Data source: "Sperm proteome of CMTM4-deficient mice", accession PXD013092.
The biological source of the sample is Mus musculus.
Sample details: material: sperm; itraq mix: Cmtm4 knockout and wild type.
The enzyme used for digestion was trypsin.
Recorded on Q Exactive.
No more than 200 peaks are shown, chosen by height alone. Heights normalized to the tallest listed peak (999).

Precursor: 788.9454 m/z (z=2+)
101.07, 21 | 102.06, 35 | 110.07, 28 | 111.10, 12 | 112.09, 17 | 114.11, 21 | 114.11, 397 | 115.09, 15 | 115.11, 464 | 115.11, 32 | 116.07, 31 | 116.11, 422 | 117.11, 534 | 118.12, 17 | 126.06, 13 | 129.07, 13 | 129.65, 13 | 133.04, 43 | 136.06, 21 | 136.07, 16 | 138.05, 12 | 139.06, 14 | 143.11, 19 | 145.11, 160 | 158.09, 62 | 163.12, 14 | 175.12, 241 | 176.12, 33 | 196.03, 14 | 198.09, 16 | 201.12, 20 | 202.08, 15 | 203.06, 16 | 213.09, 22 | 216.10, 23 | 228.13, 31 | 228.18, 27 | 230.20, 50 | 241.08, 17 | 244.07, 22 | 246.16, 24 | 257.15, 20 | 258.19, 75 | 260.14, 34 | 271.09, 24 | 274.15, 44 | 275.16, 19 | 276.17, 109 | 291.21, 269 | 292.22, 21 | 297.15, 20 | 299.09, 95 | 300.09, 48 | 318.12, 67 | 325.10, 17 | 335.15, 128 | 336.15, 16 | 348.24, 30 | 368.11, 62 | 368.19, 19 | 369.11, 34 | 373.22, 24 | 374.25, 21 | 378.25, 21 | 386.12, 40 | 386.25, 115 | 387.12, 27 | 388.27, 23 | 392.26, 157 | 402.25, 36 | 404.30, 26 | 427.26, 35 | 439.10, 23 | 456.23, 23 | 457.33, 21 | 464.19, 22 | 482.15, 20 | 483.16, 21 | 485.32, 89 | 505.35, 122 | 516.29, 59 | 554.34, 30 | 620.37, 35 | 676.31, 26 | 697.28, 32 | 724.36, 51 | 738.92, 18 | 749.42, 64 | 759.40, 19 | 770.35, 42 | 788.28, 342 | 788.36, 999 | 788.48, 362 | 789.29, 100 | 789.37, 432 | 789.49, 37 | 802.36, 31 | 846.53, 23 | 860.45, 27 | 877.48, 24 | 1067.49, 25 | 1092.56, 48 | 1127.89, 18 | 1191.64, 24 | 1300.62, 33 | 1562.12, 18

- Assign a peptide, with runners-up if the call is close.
  (itraq4)-LQVSQQEDITK(itraq4) (confidence 0.99)

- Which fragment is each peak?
  117.11: tag reporter, 115.11: tag reporter, 116.11: tag reporter, 114.11: tag reporter, 291.21: y1, 145.11: cleaved tag, 392.26: y2, 505.35: y3, 386.25: b2, 485.32: b3, 258.19: b1, 749.42: y5, 230.20: a1, 1092.56: y8, 102.06: E immonium, 620.37: y4, 115.11: tag reporter, 554.34: b4-H2O, 860.45: y6-NH3, 1191.64: y9, 877.48: y6, 101.07: Q immonium, 292.22: y1 isotope, 457.33: a3, 374.25: y2-H2O, 114.11: tag reporter, 118.12: tag reporter isotope

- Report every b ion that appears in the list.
  b1, b2 and b3.

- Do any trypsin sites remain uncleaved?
  No missed cleavages.

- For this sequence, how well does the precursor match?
  The m/z calculates to 788.9429, so the error is +3.2 ppm.